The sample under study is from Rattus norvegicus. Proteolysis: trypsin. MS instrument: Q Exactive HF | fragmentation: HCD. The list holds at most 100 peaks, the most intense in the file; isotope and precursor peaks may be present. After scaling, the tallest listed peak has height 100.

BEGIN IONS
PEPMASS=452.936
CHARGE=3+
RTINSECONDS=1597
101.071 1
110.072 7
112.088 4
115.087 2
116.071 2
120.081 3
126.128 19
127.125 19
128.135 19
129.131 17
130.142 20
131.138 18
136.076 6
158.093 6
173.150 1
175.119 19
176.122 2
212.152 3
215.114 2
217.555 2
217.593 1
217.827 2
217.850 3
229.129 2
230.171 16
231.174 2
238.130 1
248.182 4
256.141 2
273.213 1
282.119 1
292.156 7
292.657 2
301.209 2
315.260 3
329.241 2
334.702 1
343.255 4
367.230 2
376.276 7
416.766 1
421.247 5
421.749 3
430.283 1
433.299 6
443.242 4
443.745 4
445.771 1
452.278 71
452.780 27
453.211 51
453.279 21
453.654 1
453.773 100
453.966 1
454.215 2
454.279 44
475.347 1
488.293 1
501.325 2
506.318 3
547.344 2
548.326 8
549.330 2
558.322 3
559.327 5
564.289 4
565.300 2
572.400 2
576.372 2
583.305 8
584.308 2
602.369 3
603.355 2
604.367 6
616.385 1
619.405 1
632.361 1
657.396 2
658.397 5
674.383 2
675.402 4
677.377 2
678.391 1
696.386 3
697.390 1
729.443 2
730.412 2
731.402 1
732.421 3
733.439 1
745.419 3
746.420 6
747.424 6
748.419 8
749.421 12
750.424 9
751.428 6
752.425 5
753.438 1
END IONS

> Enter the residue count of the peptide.
It has 8 residues.

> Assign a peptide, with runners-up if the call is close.
[+229.1629]-HTDLLDGK[+229.1629]
P(correct): 0.98

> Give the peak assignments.
110.072: imm H, 126.128: reporter, 127.125: reporter, 128.135: reporter, 129.131: reporter, 130.142: reporter, 131.138: reporter, 230.171: intact tag, 231.174: intact tag M+1, 292.156: b3++, 292.657: b3++ M+1, 367.230: b1, 376.276: y1, 433.299: y2, 548.326: y3, 549.330: y3 M+1, 565.300: b3-H2O, 583.305: b3, 584.308: b3 M+1, 696.386: b4, 697.390: b4 M+1

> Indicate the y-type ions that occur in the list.
y1, y2 and y3.

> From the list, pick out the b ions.
b1, b3 and b4.

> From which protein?
Histone-lysine N-methyltransferase 2B (Kmt2b, A0A0G2K1E3), residues 1684 to 1691; it is shared, with other genes numbering 1.

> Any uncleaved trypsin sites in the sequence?
None present.